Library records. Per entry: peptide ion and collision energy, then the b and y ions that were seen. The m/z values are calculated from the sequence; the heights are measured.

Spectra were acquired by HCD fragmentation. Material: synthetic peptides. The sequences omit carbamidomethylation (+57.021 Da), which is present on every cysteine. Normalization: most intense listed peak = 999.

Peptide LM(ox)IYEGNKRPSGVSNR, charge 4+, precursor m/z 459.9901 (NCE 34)
175.119 80 y1
188.601 20 y3^2
261.127 150 b2
289.162 30 y2
358.688 20 y7^2
372.207 20 y10^3
374.211 40 b3
376.194 260 y3
391.215 80 y11^3
434.229 30 y12^3
436.738 80 y8^2
475.262 20 y4
483.242 20 b8^2
488.583 200 y13^3
500.786 120 y9^2
526.278 140 y14^3
532.284 40 y5
537.274 10 b4
557.807 80 y10^2
575.290 90 y15^3
586.318 519 y11^2
619.316 30 y6
650.839 669 y12^2
716.369 120 y7
732.371 999 y13^2
788.913 60 y14^2

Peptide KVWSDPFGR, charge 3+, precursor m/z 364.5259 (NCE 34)
175.119 649 y1
228.171 60 b2
232.140 529 y2
238.634 420 y4^2
379.209 999 y3
414.250 80 b3
459.229 80 b8^2
476.262 749 y4
501.282 90 b4
616.309 190 b5

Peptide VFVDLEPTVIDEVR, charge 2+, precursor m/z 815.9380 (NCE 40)
175.119 500 y1
247.144 709 b2
274.187 340 y2
346.213 30 b3
403.230 390 y3
416.232 20 y7^2
461.239 100 b4
518.257 90 y4
631.341 100 y5
730.409 70 y6
831.457 70 y7
928.510 999 y8
1057.552 170 y9
1170.636 140 y10
1285.663 200 y11
1384.732 80 y12

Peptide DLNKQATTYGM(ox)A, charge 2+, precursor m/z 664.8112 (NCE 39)
229.118 604 b2
237.090 999 y2
294.112 654 y3
343.161 271 b3
457.175 160 y4
471.256 222 b4
599.315 370 b5
670.352 345 b6
771.400 99 b7
872.447 185 b8
1092.532 37 b10

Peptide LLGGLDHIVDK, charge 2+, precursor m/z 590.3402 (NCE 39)
147.113 310 y1
227.175 300 b2
262.140 390 y2
284.197 10 b3
341.218 60 b4
361.208 290 y3
363.693 40 y6^2
420.235 40 y7^2
448.745 100 y8^2
474.292 270 y4
477.256 300 y9^2
533.798 160 y10^2
611.351 430 y5
706.388 280 b7
726.378 210 y6
819.472 40 b8
839.462 40 y7
896.484 120 y8
953.505 999 y9
1066.589 160 y10

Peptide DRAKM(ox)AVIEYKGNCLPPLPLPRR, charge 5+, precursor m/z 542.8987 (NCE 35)
175.119 260 y1
214.640 20 y3^2
272.135 30 b2
309.655 40 b5^2
315.871 100 y8^3
319.708 150 y5^2
343.172 20 b3
345.174 120 b6^2
376.250 30 y6^2
394.708 130 b7^2
424.777 250 y7^2
428.273 70 y3
451.250 40 b8^2
471.267 210 b4
473.303 999 y8^2
506.629 70 y13^3
515.771 20 b9^2
529.845 70 y9^2
551.601 40 b14^3
560.984 140 y14^3
589.296 10 b15^3
597.303 20 b10^2
603.998 70 y15^3
609.861 60 y10^2
618.303 30 b5
638.410 120 y5
641.693 220 y16^3
661.350 30 b11^2
666.882 40 y11^2
674.715 20 y17^3
689.340 30 b6
689.861 10 b12^2
695.393 230 y12^2
698.394 30 y18^3
759.440 60 y13^2
788.408 20 b7
826.898 10 b14^2
840.972 70 y14^2
848.547 20 y7
905.493 40 y15^2
945.599 20 y8

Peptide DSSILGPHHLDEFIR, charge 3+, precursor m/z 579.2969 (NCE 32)
175.119 100 y1
203.066 140 b2
288.203 20 y2
290.098 140 b3
403.182 70 b4
435.271 60 y3
465.246 120 y7^2
516.266 20 b5
533.775 300 y8^2
564.314 160 y4
573.288 30 b6
582.301 230 y9^2
610.812 719 y10^2
667.354 999 y11^2
679.341 120 y5
723.896 180 y12^2
767.412 270 y13^2
792.425 180 y6
810.928 10 y14^2
929.484 250 y7
1066.543 50 y8
1163.596 10 y9
1220.617 20 y10

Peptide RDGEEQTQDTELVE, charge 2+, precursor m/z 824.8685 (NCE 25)
148.060 90 y1
247.129 420 y2
272.135 10 b2
360.213 70 y3
458.199 50 b4
472.707 10 b8^2
489.255 20 y4
530.221 60 b9^2
580.744 210 b10^2
587.242 70 b5
645.266 999 b11^2
701.808 699 b12^2
715.301 120 b6
751.342 180 b13^2
816.348 90 b7
944.407 140 b8
1059.434 100 b9
1160.481 70 b10
1289.524 380 b11
1402.608 330 b12
1501.677 20 b13

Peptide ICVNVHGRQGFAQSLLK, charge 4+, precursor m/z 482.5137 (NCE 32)
147.113 480 y1
260.197 280 y2
274.122 150 b2
373.190 30 b3
373.281 60 y3
447.918 120 y12^3
460.313 80 y4
480.941 60 y13^3
487.233 20 b4
489.914 50 b13^3
518.955 120 y14^3
532.775 70 b9^2
551.978 310 y15^3
561.285 20 b10^2
574.333 20 y10^2
586.302 20 b5
588.372 50 y5
594.314 50 b16^3
602.844 490 y11^2
605.321 969 y16^3
634.819 50 b11^2
659.409 70 y6
670.338 70 b12^2
671.373 899 y12^2
720.907 300 y13^2
734.367 60 b13^2
777.929 999 y14^2
827.463 100 y15^2
834.425 70 b15^2
991.557 20 y9

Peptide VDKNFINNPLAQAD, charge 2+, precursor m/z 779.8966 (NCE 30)
134.045 589 y1
205.082 410 y2
215.103 110 b2
333.140 599 y3
343.198 110 b3
404.178 310 y4
457.241 290 b4
473.243 300 b8^2
517.262 50 y5
521.769 350 b9^2
578.311 160 b10^2
604.309 420 b5
613.830 100 b11^2
614.314 999 y6
677.859 80 b12^2
713.378 100 b13^2
717.393 440 b6
728.357 120 y7
831.436 240 b7
842.400 50 y8
945.479 619 b8
955.484 40 y9
1042.532 50 b9
1155.616 260 b10
1226.653 310 b11
1354.711 60 b12

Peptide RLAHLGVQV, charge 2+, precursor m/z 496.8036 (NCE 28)
118.086 20 y1
239.648 30 b4^2
246.145 210 y2
296.190 50 b5^2
324.701 450 b6^2
341.230 40 b3
345.213 20 y3
374.235 400 b7^2
402.235 20 y4
438.264 999 b8^2
478.288 270 b4
515.319 30 y5
591.373 180 b5
648.394 140 b6
652.378 20 y6
747.462 410 b7
875.521 20 b8

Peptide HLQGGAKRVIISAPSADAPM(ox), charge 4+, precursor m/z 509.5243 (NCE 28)
166.053 140 y1
251.150 80 b2
263.106 999 y2
334.143 50 y3
420.923 10 b12^3
444.602 70 b13^3
476.953 50 b14^3
505.963 70 b15^3
529.642 20 b16^3
530.822 40 b10^2
567.985 390 b17^3
587.364 70 b11^2
591.664 80 b18^3
630.880 90 b12^2
666.399 619 b13^2
704.292 40 y7
758.441 80 b15^2
793.960 30 b16^2
851.473 320 b17^2
886.992 20 b18^2

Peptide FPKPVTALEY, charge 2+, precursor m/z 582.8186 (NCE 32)
182.081 939 y1
245.128 95 b2
311.124 83 y2
371.218 131 b7^2
373.223 143 b3
509.284 464 y9^2
569.345 143 b5
670.392 119 b6
741.429 999 b7
854.513 928 b8
983.556 392 b9

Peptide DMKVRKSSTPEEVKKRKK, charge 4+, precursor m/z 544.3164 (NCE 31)
147.113 60 y1
247.075 50 b2
315.673 30 b5^2
344.253 30 y5^2
379.721 50 b6^2
393.787 280 y6^2
458.309 100 y7^2
559.404 160 y4
567.676 60 y14^3
571.356 140 y9^2
600.699 460 y15^3
630.324 130 b11^2
634.019 30 b16^3
643.397 999 y16^3
665.396 70 y11^2
676.718 120 b17^3
687.077 60 y17^3
694.846 250 b12^2
708.912 60 y12^2
744.380 50 b13^2